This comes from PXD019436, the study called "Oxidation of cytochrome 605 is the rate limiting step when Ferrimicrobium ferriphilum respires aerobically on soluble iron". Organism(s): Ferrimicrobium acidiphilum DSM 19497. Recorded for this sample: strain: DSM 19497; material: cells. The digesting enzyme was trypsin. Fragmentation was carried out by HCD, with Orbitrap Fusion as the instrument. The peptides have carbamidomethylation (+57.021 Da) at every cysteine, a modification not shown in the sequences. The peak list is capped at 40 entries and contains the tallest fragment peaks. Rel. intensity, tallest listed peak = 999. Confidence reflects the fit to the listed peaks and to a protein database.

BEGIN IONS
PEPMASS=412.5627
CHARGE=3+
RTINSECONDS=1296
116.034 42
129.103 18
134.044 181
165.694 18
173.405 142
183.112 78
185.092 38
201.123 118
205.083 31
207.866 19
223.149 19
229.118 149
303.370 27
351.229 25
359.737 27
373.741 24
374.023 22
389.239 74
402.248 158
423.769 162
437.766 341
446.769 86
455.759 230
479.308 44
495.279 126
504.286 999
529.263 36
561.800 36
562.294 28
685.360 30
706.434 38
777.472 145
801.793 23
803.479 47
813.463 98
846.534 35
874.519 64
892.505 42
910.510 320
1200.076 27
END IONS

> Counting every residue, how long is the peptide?
The peptide has 12 residues.

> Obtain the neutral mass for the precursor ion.
It comes to 1234.666 Da, via (m/z − 1.00728) × 3.

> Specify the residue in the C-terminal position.
D (aspartate).

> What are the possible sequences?
#1 IDPPKRPGIGAD (prob. 99%)

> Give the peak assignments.
116.034 (y1-H2O) | 134.044 (y1) | 201.123 (a2) | 205.083 (y2) | 229.118 (b2) | 455.759 (y9++) | 479.308 (internal-PPKR) | 495.279 (y10-H2O++) | 504.286 (y10++) | 529.263 (y6) | 561.800 (y11++) | 685.360 (y7) | 813.463 (y8) | 892.505 (y9-H2O) | 910.510 (y9)

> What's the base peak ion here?
The identity of the m/z 504.286 peak is y10++: the last 10 residues (PPKRPGIGAD), charge 2+.

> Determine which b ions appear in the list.
b2.

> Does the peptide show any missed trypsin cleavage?
The enzyme failed to cut after K5, giving a count of 1.

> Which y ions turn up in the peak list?
y1, y2, y6, y7, y8, y9, y10 and y11.